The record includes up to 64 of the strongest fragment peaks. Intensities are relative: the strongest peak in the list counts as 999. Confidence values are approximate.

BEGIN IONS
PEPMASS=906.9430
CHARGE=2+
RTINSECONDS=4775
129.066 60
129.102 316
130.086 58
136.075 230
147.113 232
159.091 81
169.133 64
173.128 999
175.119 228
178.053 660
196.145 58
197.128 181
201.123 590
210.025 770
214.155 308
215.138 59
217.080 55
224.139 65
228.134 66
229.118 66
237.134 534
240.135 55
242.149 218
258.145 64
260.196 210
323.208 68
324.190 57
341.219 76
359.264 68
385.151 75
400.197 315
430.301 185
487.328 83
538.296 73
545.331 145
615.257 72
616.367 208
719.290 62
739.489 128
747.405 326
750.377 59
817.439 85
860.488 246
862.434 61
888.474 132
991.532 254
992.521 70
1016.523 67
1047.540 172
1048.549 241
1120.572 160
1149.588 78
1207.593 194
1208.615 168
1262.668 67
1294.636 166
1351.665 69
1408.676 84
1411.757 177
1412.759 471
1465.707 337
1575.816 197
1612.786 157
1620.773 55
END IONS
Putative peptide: TVFGGGSSEMLMADAVLK (0.90)
Modified residues: none | Elemental formula: C78H129N19O26S2 | Error: -4.6 ppm | Source protein: CCT-beta (DPMN_052626, A0A9D4CLM0) | Measured neutral mass: 1811.871 Da | Stretches of unproven order: T1-V2
Peak identities:
ion	m/z
y1	147.113
y2	260.196
y3	359.264
y4	430.301
y5	545.331
y6	616.367
y7	747.405
y8	860.488
y9	991.532
y10	1120.572
y11	1207.593
y12	1294.636
y13	1351.665
y14	1408.676
y15	1465.707
y16	1612.786
b2	201.123
y1-H2O	129.102
y1-NH3	130.086
a2	173.128

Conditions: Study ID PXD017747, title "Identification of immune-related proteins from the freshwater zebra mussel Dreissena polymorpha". The material is from Dreissena polymorpha. Cleaved with trypsin. MS used: Q Exactive HF.